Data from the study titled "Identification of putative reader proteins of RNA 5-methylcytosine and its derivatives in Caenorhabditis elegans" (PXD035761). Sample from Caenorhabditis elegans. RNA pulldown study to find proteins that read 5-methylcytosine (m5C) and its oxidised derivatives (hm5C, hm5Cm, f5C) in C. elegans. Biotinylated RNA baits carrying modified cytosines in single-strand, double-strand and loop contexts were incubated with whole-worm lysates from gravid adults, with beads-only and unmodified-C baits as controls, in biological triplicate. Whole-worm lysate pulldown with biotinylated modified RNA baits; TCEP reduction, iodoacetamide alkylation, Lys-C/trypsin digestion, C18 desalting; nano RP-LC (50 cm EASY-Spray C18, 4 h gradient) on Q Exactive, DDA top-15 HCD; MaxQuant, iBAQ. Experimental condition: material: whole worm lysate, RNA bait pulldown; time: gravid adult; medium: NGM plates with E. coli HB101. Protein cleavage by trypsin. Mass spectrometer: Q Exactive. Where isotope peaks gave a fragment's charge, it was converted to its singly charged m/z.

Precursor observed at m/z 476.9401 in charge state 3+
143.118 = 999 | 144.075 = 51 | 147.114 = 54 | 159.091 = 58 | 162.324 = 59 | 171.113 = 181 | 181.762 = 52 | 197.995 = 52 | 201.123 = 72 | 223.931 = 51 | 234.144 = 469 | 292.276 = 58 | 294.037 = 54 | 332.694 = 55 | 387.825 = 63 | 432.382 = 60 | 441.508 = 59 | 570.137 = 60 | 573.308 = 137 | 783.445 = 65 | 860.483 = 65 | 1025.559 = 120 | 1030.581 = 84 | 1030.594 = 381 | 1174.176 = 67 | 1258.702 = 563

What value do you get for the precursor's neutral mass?
That works out to 1427.798 Da: (m/z − 1.00728) × 3.

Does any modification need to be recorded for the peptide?
Modifications to report: none.

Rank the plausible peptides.
AVLDGIIRDLESK (confidence 99%)

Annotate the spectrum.
143.118 [a2]; 147.114 [y1]; 171.113 [b2]; 234.144 [y2]; 573.308 [y10^2]; 860.483 [y7]; 1030.594 [y9]; 1258.702 [y11]

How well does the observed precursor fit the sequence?
The expected m/z is 476.9401, making the error +0.1 ppm.

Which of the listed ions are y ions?
y1, y2, y7, y9, y10 and y11.

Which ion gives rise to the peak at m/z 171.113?
The peak at m/z 171.113 is b2: the first 2 residues (AV), charge 1+.